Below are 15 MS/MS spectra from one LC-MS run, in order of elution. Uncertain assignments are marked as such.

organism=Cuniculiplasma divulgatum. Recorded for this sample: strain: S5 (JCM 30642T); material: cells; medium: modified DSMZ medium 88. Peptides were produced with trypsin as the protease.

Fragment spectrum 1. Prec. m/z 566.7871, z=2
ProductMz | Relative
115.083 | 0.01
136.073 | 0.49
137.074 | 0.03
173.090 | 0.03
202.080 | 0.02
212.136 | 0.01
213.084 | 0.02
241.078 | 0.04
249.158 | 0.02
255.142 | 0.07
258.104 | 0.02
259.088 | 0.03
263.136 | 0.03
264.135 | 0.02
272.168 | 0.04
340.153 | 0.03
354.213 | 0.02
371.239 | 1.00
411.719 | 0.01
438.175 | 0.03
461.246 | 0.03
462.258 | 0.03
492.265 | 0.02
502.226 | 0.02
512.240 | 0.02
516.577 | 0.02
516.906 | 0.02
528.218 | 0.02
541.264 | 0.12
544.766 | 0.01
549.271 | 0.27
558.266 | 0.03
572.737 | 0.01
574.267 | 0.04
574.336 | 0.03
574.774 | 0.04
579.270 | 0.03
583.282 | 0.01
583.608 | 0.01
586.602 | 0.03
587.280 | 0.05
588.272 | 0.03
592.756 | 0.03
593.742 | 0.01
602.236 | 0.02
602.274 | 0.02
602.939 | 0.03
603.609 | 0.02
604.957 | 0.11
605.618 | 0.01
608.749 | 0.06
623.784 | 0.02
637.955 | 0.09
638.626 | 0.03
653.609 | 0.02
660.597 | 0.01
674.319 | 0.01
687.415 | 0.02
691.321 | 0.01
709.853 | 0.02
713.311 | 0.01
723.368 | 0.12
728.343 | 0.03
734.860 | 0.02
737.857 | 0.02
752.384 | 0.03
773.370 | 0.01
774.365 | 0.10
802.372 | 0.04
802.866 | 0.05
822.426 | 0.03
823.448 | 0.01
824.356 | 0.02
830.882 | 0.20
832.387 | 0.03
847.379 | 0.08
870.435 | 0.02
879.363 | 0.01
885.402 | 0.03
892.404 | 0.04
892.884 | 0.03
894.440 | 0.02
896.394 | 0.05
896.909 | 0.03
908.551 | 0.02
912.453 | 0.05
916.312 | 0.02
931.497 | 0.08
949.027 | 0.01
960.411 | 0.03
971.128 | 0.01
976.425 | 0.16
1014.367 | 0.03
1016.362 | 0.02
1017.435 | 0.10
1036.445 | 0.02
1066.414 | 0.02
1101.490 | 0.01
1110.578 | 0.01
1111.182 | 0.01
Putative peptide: NSDELLNTAR 90%
Chemical formula: C45H77N15O19
Monoisotopic mass: 1131.5520 Da
Explained intensity: 4%
Ions assigned: {"b2": 202.080, "y4": 461.246, "prec-NH3++": 558.266, "y5": 574.336, "y6": 687.415, "y8": 931.497}

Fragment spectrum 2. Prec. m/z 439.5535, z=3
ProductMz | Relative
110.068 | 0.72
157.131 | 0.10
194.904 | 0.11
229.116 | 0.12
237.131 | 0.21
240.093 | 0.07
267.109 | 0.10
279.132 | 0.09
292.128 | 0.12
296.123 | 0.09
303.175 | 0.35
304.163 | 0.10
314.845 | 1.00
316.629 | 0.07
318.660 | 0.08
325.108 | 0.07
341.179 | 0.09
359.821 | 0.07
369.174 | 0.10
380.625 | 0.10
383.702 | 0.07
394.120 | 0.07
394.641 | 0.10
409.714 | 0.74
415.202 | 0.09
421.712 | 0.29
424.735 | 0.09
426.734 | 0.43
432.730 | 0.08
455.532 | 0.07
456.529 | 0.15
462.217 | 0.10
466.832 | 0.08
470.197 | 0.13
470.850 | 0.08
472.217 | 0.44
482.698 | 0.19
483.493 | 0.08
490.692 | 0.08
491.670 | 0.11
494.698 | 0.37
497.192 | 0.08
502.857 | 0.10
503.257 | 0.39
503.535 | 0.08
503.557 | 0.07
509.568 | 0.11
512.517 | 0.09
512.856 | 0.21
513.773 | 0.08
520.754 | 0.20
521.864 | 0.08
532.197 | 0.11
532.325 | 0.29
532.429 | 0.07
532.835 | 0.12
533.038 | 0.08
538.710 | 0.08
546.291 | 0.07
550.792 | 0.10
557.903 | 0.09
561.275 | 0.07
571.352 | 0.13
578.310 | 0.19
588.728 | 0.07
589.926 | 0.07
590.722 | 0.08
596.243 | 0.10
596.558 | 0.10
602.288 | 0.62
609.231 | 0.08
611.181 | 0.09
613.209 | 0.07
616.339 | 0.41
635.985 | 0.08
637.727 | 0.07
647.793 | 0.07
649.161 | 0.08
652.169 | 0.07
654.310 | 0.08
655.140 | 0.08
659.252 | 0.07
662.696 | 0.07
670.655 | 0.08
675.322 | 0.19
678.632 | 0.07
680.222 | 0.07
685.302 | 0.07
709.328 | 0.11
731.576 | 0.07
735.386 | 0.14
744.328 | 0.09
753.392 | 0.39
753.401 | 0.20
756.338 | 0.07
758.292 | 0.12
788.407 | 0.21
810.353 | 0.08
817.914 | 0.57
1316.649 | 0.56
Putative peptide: LYDHLEIEER 90%
Chemical formula: C58H89N15O20
Monoisotopic mass: 1315.6408 Da
Explained intensity: 17%
Ions assigned: {"immonium H": 110.068, "y2": 304.163, "y3-H2O": 415.202, "y8++": 520.754, "y4": 546.291, "y9++": 602.288, "y5": 675.322, "y6": 788.407, "prec": 1316.649}

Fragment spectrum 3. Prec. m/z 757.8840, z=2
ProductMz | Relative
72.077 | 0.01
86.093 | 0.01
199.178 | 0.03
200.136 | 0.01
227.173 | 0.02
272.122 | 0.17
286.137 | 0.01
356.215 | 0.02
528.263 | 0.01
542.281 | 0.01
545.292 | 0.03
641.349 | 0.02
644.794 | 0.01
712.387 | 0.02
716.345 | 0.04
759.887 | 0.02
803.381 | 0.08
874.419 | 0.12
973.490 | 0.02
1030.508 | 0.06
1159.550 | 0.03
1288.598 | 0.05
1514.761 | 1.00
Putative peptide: LIEEGVASPDDIEK 99%
Chemical formula: C65H107N15O26
Monoisotopic mass: 1513.7512 Da
Explained intensity: 86%
Protein: 3-hydroxyacyl-CoA dehydrogenase (CPM_0172, A0A1N5SFC5)
Ions assigned: {"a2": 199.178, "b2": 227.173, "int(EGV)": 286.137, "b3": 356.215, "b5": 542.281, "b6": 641.349, "y12++": 644.794, "b7": 712.387, "y6": 716.345, "y7": 803.381, "y8": 874.419, "y9": 973.490, "y10": 1030.508, "y11": 1159.550, "y12": 1288.598, "prec": 1514.761}

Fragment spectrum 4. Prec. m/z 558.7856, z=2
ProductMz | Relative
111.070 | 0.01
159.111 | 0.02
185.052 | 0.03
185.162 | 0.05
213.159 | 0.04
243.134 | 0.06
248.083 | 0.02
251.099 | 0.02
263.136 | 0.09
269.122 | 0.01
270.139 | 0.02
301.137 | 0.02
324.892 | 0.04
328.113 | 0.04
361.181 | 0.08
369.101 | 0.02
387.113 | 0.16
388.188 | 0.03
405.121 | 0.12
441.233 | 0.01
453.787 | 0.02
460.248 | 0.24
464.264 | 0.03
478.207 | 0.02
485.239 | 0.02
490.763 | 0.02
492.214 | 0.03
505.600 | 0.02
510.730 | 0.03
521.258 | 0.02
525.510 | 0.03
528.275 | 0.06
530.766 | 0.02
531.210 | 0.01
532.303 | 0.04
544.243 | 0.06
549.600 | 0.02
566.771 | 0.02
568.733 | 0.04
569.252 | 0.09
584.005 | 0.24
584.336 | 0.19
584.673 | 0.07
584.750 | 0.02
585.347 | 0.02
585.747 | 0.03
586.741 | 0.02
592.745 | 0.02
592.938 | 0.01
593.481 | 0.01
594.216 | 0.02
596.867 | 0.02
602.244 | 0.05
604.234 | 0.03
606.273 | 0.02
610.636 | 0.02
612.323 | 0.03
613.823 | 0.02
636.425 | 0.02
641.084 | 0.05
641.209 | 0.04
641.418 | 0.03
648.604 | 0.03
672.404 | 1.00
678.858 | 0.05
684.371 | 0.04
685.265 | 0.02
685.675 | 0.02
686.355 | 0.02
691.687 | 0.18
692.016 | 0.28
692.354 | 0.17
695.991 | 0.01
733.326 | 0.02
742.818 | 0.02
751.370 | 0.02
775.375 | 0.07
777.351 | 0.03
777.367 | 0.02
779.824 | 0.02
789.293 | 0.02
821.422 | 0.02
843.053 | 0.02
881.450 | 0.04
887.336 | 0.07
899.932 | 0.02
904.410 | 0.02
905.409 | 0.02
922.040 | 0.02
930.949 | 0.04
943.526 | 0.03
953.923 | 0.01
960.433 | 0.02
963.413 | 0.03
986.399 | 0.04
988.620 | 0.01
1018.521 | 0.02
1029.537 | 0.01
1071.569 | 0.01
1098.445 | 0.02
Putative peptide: VLEPSIGMDR 90%
Chemical formula: C47H81N13O16S
Monoisotopic mass: 1115.5645 Da
Explained intensity: 5%
Ions assigned: {"a2": 185.162, "b2": 213.159, "y7++": 388.188, "y4": 478.207, "y7": 775.375, "y8": 904.410, "y8 13C": 905.409}

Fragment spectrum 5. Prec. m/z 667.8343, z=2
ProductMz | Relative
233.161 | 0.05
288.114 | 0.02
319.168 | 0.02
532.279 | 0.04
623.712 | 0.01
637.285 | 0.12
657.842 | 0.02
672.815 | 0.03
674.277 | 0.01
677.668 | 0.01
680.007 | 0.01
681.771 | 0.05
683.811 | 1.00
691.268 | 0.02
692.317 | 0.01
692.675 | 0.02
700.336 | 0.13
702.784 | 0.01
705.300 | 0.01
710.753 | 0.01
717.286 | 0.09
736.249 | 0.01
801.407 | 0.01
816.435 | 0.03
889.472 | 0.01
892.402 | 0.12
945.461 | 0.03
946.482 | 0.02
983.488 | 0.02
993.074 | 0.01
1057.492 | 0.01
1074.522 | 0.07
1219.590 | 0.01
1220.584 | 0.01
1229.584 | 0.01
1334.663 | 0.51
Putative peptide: FLEENGINVSGR 90%
Chemical formula: C57H91N17O20
Monoisotopic mass: 1333.6626 Da
Explained intensity: 29%
Protein: GTP cyclohydrolase-2 (ribA, A0A1N5TVU2)
Ions assigned: {"a2": 233.161, "y3": 319.168, "y5": 532.279, "y8": 816.435, "y9": 945.461, "y10-NH3": 1057.492, "y10": 1074.522, "prec": 1334.663}

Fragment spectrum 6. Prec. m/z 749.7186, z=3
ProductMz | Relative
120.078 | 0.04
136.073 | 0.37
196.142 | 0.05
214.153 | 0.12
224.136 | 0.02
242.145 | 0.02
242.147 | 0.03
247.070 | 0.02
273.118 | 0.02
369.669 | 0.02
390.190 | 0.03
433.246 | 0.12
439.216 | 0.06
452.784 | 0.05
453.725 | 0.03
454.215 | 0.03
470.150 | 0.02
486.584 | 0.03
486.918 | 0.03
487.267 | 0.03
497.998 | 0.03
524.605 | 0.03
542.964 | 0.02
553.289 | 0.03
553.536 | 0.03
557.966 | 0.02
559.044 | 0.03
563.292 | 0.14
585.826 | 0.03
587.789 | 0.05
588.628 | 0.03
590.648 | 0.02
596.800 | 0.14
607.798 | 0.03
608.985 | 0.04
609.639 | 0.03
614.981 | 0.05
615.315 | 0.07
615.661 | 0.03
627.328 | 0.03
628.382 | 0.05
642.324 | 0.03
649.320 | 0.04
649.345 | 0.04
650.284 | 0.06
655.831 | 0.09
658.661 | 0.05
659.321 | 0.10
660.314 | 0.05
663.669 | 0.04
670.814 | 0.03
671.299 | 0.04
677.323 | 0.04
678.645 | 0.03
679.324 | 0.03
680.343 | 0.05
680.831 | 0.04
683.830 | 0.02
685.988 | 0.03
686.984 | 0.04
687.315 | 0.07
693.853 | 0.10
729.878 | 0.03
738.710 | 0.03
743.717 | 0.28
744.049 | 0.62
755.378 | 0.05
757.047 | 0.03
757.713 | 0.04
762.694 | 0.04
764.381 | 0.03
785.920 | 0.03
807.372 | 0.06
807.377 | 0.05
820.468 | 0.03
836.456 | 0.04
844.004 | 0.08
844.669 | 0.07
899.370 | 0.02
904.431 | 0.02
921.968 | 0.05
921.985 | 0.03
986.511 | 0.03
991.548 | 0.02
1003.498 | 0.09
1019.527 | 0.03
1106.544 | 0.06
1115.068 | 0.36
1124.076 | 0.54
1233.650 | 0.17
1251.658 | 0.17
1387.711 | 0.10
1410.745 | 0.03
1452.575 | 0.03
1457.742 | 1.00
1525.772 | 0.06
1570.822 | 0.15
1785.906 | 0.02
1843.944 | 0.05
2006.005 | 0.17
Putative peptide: QIYGNTIASERPEHVLYEK 99%
Chemical formula: C100H155N27O32
Monoisotopic mass: 2246.1331 Da
Explained intensity: 51%
Protein: NAD-dependent aldehyde dehydrogenase (CPM_0623, A0A1N5TPY2)
Ions assigned: {"immonium Y": 136.073, "a2": 214.153, "b2-H2O": 224.136, "b2": 242.147, "int(GNT)": 273.118, "y3": 439.216, "y9++": 585.826, "y16+++": 614.981, "y16+++ 13C": 615.315, "b6-H2O": 659.321, "b6": 677.323, "y11++": 693.853, "prec-H2O+++": 743.717, "prec-NH3+++": 744.049, "y13++": 785.920, "y16++": 921.968, "b17++": 986.511, "y17++": 1003.498, "prec++": 1124.076, "y12": 1457.742, "y13": 1570.822, "y15": 1785.906, "y17": 2006.005}

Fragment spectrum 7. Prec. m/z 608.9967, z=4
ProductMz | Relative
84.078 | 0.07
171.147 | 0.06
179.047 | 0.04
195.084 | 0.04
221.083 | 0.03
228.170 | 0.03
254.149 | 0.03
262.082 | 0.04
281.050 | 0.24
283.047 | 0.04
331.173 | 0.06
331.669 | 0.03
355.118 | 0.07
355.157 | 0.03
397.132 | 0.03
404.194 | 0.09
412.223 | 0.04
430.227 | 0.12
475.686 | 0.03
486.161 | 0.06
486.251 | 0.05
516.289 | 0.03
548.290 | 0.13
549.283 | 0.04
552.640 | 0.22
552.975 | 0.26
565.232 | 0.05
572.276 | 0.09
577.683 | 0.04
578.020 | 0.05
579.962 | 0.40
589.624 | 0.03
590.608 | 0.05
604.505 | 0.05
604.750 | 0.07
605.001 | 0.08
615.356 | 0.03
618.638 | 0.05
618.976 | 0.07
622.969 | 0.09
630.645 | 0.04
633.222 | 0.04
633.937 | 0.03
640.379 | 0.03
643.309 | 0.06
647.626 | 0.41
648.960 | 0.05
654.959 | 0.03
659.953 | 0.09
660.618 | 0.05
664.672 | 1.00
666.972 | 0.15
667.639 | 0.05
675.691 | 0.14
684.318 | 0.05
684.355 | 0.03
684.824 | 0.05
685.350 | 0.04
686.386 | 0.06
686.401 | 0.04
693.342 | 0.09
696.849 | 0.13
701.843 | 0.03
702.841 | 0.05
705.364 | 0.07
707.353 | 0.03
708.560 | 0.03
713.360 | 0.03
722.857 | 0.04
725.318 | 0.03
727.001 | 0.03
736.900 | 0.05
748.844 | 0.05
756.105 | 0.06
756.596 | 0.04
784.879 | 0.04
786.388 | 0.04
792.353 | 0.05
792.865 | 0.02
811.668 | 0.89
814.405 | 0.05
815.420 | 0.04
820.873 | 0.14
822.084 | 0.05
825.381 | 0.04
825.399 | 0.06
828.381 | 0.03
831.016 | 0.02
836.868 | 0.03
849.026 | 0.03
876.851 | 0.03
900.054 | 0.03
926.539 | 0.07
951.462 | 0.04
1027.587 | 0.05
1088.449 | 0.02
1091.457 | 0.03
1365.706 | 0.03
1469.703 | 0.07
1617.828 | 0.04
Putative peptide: GHC(cam)MFC(cam)GSETEWHELPNEGR 90%
Chemical formula: C101H145N31O34S3
Monoisotopic mass: 2431.9732 Da
Explained intensity: 23%
Protein: Predicted nucleic-acid-binding protein containing a Zn-ribbon (CPM_1361, A0A1N5VF43)
Ions assigned: {"b2": 195.084, "b3": 355.118, "b6++": 397.132, "b4": 486.161, "y5": 572.276, "prec-H2O++++": 604.505, "prec-NH3++++": 604.750, "prec-NH3++++ 13C": 605.001, "b5": 633.222, "y11++": 684.318, "y11++ 13C": 684.824, "y6": 685.350, "y12++": 748.844, "y13++": 792.353, "prec+++": 811.668, "y7": 814.405, "y14++": 820.873, "y8": 951.462}

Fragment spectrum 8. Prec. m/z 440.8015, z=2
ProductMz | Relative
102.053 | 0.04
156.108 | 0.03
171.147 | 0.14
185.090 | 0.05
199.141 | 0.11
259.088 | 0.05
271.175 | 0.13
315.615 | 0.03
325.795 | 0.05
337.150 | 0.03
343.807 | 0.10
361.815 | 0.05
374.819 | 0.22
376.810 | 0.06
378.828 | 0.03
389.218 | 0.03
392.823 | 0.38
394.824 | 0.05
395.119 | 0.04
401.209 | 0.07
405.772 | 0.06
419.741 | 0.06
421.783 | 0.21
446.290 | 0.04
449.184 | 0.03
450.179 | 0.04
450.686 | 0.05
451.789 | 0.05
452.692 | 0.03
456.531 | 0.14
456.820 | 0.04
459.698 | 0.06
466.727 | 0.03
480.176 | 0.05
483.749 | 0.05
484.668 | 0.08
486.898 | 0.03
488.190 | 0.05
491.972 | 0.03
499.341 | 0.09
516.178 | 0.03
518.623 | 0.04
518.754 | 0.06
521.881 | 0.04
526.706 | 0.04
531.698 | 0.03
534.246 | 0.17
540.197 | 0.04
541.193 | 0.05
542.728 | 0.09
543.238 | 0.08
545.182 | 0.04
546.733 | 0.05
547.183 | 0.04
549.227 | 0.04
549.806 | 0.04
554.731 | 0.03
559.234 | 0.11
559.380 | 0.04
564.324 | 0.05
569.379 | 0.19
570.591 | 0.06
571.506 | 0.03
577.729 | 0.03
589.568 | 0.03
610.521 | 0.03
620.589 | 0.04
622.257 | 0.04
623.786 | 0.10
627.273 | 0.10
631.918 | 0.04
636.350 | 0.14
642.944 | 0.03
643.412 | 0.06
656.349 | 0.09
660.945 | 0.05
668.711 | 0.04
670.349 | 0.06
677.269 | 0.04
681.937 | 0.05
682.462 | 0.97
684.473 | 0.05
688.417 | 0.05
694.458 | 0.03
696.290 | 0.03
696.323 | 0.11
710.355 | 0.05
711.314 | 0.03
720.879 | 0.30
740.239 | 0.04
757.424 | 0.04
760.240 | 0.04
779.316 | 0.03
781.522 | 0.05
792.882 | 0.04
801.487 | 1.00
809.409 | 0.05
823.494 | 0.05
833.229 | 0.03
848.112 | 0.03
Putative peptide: VVLAPIIR 90%
Chemical formula: C42H77N11O9
Monoisotopic mass: 879.5906 Da
Explained intensity: 19%
Protein: CDC48 family ATPase of the AAA+ class (CPM_1373, A0A1N5VHI1)
Ions assigned: {"a2": 171.147, "b2": 199.141, "y2-NH3": 271.175, "y5": 569.379, "y6": 682.462, "y7": 781.522}

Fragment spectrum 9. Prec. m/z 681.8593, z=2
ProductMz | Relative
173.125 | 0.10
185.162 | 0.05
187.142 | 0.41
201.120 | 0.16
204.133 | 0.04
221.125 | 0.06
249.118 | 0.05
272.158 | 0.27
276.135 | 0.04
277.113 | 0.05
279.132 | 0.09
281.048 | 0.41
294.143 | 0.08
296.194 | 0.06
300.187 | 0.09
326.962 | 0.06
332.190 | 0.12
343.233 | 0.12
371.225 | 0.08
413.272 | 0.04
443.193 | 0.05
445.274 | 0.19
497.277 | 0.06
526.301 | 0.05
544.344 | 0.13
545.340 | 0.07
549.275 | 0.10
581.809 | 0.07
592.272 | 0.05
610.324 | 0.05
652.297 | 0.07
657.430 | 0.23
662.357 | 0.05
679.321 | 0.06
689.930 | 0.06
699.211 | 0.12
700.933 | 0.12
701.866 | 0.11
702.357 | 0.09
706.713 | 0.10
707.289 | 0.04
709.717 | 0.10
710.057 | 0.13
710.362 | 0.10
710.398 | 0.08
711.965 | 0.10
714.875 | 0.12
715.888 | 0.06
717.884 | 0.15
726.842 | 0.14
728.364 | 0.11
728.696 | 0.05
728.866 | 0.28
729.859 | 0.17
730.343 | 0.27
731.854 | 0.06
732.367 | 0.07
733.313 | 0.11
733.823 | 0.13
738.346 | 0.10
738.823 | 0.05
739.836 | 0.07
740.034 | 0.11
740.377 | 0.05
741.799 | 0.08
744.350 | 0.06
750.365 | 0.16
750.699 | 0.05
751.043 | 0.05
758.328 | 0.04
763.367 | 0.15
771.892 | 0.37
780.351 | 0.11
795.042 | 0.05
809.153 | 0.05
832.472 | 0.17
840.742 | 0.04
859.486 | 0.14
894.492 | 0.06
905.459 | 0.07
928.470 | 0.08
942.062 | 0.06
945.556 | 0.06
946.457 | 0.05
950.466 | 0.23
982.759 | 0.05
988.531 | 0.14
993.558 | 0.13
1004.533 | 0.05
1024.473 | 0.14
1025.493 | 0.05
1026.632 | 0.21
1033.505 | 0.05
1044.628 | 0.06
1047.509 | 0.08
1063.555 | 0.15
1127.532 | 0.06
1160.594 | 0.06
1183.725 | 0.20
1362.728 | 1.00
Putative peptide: SLVLGLQFGDEGK 90%
Chemical formula: C61H99N15O20
Monoisotopic mass: 1361.7191 Da
Explained intensity: 17%
Protein: Adenylosuccinate synthetase (purA, A0A1N5SIV5)
Ions assigned: {"b2": 201.120, "y2": 204.133, "b3": 300.187, "b4": 413.272, "y11++": 581.809, "y6": 652.297, "y7": 780.351, "y9": 950.466, "y10": 1063.555, "prec": 1362.728}

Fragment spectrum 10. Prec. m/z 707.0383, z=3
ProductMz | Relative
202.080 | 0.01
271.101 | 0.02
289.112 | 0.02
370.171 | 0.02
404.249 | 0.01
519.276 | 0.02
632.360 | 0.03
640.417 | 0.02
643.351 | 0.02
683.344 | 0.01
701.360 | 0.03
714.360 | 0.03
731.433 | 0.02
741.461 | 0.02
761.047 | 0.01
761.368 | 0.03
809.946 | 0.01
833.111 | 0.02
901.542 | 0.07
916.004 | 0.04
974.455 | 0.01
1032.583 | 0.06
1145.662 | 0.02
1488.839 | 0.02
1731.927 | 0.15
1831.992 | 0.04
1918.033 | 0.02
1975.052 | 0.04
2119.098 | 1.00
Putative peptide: SGGSVNETELIMGLVIDKEK 99%
Chemical formula: C90H155N23O33S
Monoisotopic mass: 2118.0878 Da
Explained intensity: 88%
Protein: Thermosome subunit alpha (CPM_1359, A0A1N5VEY8)
Ions assigned: {"b3": 202.080, "b4-H2O": 271.101, "b4": 289.112, "b5-H2O": 370.171, "y3": 404.249, "y4": 519.276, "y5": 632.360, "prec-NH3+++": 701.360, "y6": 731.433, "y8": 901.542, "y16++": 916.004, "b10": 974.455, "y9": 1032.583, "y10": 1145.662, "y13": 1488.839, "y15": 1731.927, "y17": 1918.033, "y18": 1975.052, "prec": 2119.098}

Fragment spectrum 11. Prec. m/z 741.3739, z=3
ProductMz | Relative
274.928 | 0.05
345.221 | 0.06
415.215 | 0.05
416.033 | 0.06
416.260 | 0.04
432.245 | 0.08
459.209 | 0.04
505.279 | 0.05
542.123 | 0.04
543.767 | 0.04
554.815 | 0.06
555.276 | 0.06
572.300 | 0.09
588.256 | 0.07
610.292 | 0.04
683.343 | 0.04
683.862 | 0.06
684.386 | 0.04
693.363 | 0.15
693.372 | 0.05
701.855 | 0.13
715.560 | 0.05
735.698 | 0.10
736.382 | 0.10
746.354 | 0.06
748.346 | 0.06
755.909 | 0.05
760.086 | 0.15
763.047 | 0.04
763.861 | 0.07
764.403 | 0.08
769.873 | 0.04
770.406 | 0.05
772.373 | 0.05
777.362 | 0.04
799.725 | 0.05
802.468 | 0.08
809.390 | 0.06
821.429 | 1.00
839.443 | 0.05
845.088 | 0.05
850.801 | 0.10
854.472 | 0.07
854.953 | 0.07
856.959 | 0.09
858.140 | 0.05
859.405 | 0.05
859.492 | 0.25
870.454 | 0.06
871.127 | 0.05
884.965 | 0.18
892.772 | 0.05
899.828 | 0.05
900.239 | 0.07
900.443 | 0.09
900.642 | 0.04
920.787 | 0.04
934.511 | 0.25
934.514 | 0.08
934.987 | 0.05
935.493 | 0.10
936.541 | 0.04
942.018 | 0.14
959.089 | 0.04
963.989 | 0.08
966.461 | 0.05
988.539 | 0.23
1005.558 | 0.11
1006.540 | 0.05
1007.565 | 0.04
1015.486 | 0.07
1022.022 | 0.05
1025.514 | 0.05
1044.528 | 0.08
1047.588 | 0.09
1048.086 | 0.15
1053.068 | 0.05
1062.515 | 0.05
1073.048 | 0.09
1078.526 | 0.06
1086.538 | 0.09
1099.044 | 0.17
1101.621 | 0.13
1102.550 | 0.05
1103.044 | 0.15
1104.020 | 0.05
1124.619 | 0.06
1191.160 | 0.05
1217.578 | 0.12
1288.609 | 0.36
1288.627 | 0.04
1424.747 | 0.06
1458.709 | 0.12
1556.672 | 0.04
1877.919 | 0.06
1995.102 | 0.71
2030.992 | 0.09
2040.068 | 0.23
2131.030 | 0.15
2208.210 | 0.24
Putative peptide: ITEDEISAINMAIGANYAGIR 99%
Chemical formula: C95H156N26O33S
Monoisotopic mass: 2221.1049 Da
Explained intensity: 30%
Ions assigned: {"y3": 345.221, "y4": 416.260, "b4": 459.209, "b5": 588.256, "y6": 693.372, "prec-NH3+++": 735.698, "y7": 764.403, "y8": 821.429, "b8": 859.405, "y9": 934.511, "y10-NH3": 988.539, "y10": 1005.558, "b10": 1086.538, "b11": 1217.578, "b12": 1288.609, "b14": 1458.709, "b18": 1877.919, "b20-NH3": 2030.992}

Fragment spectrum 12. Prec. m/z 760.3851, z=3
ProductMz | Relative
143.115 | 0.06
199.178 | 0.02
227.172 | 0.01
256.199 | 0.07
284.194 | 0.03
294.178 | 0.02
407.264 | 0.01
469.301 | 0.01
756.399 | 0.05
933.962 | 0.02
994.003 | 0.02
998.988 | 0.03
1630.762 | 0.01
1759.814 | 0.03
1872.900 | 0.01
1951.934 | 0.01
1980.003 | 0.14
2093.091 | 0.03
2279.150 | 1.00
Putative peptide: TQALSYAAELKMEYSEGLFK 60%
Ions assigned: {"y2": 294.178, "y3": 407.264, "b17": 1872.900}

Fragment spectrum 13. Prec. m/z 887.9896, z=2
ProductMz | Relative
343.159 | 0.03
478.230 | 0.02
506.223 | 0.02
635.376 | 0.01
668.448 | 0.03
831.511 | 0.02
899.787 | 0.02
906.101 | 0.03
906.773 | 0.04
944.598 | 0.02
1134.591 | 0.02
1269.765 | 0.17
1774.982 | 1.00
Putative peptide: INDYPVELYPVALLR 90%
Chemical formula: C84H131N19O23
Monoisotopic mass: 1773.9665 Da
Explained intensity: 92%
Protein: Small ribosomal subunit protein uS9 (rps9, A0A1N5VQZ2)
Ions assigned: {"b3": 343.159, "a4": 478.230, "b4": 506.223, "y11++": 635.376, "y6": 668.448, "y7": 831.511, "y8": 944.598, "y11": 1269.765, "prec": 1774.982}

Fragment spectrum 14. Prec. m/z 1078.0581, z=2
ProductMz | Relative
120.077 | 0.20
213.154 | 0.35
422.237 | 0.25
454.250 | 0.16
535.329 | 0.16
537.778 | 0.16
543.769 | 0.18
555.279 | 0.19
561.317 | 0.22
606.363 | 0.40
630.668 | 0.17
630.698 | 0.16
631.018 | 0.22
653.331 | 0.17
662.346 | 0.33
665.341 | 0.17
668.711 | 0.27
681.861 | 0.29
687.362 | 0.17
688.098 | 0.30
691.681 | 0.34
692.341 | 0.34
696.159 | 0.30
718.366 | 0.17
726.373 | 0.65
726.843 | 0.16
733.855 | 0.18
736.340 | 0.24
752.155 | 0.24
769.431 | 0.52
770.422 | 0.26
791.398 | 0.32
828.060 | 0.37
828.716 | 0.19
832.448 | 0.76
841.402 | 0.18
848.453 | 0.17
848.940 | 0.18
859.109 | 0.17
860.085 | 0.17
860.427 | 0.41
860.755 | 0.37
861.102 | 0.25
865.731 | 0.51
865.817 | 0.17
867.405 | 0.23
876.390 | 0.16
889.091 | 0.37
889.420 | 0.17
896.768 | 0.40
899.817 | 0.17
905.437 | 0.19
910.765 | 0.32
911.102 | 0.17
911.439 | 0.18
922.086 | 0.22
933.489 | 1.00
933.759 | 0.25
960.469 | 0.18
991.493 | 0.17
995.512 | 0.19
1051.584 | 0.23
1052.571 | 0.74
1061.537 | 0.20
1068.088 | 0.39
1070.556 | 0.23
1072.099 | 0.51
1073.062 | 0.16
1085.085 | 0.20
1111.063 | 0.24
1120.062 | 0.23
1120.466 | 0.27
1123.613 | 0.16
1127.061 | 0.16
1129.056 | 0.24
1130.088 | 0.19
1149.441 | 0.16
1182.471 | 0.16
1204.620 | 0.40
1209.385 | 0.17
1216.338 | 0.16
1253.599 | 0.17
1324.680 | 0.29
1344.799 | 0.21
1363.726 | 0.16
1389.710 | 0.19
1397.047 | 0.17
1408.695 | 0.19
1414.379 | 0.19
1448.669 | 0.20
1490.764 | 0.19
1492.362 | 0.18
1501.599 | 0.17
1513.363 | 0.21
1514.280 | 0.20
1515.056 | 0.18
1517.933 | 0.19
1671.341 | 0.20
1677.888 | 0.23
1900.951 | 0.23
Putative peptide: TSSLANTIYASITGETDGIIK 60%
Ions assigned: {"y8": 832.448, "y16++": 848.453, "y9": 933.489, "y12": 1204.620, "y16-H2O": 1677.888}

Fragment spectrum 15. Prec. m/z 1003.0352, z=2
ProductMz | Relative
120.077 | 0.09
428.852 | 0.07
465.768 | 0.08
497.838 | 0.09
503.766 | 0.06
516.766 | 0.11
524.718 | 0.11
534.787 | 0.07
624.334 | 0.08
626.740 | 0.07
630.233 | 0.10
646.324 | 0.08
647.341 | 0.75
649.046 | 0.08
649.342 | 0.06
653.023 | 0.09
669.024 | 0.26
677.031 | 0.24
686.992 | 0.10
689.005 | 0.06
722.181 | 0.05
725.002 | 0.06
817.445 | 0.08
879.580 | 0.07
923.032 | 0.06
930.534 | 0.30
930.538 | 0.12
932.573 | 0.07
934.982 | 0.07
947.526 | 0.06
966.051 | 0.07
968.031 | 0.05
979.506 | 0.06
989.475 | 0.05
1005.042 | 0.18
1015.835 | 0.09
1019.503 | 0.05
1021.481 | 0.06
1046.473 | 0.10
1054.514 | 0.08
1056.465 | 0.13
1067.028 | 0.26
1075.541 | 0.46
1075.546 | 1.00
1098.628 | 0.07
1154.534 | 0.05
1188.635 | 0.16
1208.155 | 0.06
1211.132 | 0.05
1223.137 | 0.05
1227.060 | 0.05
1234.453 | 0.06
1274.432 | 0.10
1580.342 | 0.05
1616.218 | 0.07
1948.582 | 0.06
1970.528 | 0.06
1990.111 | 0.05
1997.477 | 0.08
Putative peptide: ASPLFSTLIPDFNDQVLK 60%
Ions assigned: {"b8": 817.445, "b9": 930.534, "y9": 1075.541, "y10": 1188.635}